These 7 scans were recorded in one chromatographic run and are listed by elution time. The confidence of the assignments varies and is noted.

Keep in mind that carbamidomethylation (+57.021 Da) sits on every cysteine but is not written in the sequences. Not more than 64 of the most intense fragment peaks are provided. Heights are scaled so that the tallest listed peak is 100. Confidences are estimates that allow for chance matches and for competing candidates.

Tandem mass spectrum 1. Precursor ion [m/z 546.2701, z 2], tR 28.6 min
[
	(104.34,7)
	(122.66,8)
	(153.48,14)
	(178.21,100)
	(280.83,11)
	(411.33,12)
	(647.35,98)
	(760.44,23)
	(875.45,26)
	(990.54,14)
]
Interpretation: ESDITK[GG]ER, good
Source protein: T-complex protein 1 subunit alpha (TCP1, P17987)
Interpreted peaks:
- y4+, 647.35
- y5+, 760.44
- y6+, 875.45

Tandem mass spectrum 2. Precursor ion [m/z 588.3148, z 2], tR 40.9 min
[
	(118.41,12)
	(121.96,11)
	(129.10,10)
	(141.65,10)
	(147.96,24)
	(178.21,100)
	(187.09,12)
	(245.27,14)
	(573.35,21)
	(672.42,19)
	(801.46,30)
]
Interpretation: AATMEVK[GG]VGR, good
Source protein: Epiplakin (EPPK1, P58107)
Interpreted peaks:
- y4+, 573.35
- y5+, 672.42
- y6+, 801.46

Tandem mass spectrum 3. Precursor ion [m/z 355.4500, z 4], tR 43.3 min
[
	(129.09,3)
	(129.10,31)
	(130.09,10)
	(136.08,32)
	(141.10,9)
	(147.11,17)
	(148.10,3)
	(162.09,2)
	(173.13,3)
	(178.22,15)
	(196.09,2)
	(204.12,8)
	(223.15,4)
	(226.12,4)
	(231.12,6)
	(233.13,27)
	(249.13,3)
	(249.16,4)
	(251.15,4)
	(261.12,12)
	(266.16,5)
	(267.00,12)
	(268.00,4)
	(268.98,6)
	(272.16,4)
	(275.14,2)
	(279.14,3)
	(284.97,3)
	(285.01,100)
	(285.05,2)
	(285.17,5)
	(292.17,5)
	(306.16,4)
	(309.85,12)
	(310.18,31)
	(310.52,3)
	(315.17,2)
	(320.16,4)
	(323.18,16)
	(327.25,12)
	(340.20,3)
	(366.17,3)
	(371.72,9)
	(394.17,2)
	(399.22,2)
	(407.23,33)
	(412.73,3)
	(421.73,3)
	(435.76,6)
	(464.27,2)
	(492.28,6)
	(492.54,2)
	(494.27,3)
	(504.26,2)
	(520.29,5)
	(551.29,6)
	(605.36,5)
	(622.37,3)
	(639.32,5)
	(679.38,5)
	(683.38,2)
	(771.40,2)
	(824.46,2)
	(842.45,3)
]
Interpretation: KHLDK[GG]YIPYK, firm
Source protein: E3 ubiquitin-protein ligase RNF213 (RNF213, Q63HN8)
Interpreted peaks:
- y1+, 147.11
- y2+, 310.18
- y3+, 407.23
- y3++, 204.12
- y5+, 683.38
- b2+, 266.16
- b4+, 494.27
- y1-H2O+, 129.10
- y1-NH3+, 130.09
- y2-H2O+, 292.17
- b2-NH3+, 249.13
- internal HLD, 366.17
- Imm-Y, 136.08

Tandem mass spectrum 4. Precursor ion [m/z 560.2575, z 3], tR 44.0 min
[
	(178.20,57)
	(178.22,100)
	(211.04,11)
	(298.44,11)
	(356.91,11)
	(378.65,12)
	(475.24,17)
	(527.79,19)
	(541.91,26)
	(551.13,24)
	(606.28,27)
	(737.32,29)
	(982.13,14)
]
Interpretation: NK[GG]DHYGIMMYHR, good
Source protein: MORC family CW-type zinc finger protein 3 (MORC3, Q14149)
Interpreted peaks:
- y3+, 475.24
- y4+, 606.28
- y5+, 737.32

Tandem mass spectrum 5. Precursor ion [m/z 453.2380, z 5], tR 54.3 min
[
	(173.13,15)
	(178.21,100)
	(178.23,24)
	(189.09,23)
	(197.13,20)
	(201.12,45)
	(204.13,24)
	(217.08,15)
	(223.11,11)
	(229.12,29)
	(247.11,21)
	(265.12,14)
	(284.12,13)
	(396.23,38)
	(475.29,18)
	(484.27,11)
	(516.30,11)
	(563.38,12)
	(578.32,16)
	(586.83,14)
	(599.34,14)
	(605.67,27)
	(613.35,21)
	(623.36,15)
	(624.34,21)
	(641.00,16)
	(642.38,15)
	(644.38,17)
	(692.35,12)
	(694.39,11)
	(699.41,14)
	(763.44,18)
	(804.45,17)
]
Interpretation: VEYSEEELKTHISK[GG]GTLGK, good
Source protein: X-ray repair cross-complementing protein 6 (XRCC6, P12956)
Interpreted peaks:
- y2+, 204.13
- y5+, 475.29
- y7+, 804.45
- y10++, 578.32
- y11++, 642.38
- y13++, 763.44
- y16+++, 624.34
- b2+, 229.12
- y6-H2O+, 699.41
- a2+, 201.12

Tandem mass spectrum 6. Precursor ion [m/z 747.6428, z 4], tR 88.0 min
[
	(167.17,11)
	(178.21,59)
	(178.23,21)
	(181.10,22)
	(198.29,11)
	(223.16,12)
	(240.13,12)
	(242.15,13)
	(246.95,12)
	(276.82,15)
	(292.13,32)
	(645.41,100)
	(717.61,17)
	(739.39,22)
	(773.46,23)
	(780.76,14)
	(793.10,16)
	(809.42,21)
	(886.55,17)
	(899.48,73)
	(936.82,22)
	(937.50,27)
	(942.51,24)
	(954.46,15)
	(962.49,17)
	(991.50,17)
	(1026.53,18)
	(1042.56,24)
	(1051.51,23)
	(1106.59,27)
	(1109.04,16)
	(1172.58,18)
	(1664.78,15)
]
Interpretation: YQDIEKESESASELHK[GG]LLQPFLLR, tentative; YQDIEK[GG]ESESASELHKLLQPFLLR, speculative
Interpreted peaks (best match):
- y5+, 645.41
- y7+, 886.55
- y22+++, 899.48
- b2+, 292.13
- b17++, 1051.51

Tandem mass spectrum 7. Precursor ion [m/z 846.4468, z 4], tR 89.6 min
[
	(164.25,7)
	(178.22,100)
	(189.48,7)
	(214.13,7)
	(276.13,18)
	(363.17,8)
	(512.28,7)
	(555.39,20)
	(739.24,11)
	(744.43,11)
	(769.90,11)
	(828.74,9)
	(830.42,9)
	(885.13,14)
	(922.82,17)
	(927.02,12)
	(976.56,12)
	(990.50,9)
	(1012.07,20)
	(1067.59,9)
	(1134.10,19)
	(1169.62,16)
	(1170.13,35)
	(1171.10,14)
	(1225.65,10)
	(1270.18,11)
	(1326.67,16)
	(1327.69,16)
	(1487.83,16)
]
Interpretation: AAFQSLLDAQADEAVLDHPDLK[GG]HIDPVVLK, good
Source protein: COMM domain-containing protein 3 (COMMD3, Q9UBI1)
Interpreted peaks:
- y5+, 555.39
- y12++, 744.43
- y15++, 927.02
- y16++, 976.56
- y17++, 1012.07
- y19++, 1134.10
- y20++, 1169.62
- y18-H2O++, 1067.59
- y20++ isotope, 1170.13

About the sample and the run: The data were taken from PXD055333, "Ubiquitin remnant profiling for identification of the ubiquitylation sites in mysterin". The sample under study is from Homo sapiens. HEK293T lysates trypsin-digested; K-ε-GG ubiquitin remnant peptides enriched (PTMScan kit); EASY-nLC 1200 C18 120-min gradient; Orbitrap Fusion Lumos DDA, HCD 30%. Sample conditions: strain: HEK293T; material: cells; genotype: mysterin RING finger mutant (H4014N) overexpression; extract: K-ε-GG ubiquitin remnant peptide enrichment. Digestion enzyme: trypsin. These are HCD spectra acquired on Orbitrap Fusion Lumos.